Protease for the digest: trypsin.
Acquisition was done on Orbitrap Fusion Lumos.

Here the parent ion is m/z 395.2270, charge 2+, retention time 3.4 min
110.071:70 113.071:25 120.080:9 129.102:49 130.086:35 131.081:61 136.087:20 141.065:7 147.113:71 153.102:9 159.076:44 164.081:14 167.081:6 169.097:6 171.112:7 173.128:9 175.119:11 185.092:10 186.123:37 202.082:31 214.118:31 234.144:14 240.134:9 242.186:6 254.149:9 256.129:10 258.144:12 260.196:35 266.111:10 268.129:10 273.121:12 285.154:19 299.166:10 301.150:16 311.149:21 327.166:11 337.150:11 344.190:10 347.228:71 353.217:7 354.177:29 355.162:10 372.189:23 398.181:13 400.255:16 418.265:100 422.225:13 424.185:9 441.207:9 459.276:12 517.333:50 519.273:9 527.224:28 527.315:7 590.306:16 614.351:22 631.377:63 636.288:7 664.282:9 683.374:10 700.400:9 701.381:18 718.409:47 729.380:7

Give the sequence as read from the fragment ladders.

Precursor m/z = 395.2270, charge = 2+, neutral mass = 788.439 Da.

Take water plus a proton (19.018) as the start and read the y series from the C-terminus:
y1 147.113: +128.095 = K
y2 260.196: +113.083 = L/I
y3 347.228: +87.032 = S
y4 418.265: +71.037 = A
y5 517.333: +99.068 = V
y6 631.377: +114.044 = N
y7 718.409: +87.032 = S
MH+ minus the last y ion: 71.04 = A

b ladder from the N-terminus, baseline proton = 1.007:
b2 159.076: +158.069 = perhaps A + S, or G + T (order unknown)
b3 273.121: +114.045 = N
b4 372.189: +99.068 = V

Calculated mass 788.439 Da; matched peptide ASNVASIK. Caveat: nothing in these steps tells L from I.

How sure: very high, 99%
Peak assignments: {"y1": 147.113, "y2": 260.196, "y3": 347.228, "y4": 418.265, "y5": 517.333, "y6": 631.377, "y7": 718.409, "b2": 159.076, "b3": 273.121, "b4": 372.189, "y1-H2O": 129.102, "y1-NH3": 130.086, "y2-H2O": 242.186, "y4-H2O": 400.255, "y6-NH3": 614.351, "y7-H2O": 700.400, "y7-NH3": 701.381, "b2-H2O": 141.065, "b4-H2O": 354.177, "b4-NH3": 355.162, "a2": 131.081, "a4": 344.190, "int. VA": 171.112, "int. NV-CO": 186.123, "int. SN": 202.082, "int. NV": 214.118, "int. VAS-H2O": 240.134, "int. VAS": 258.144, "int. NVA": 285.154, "int. SNV": 301.150}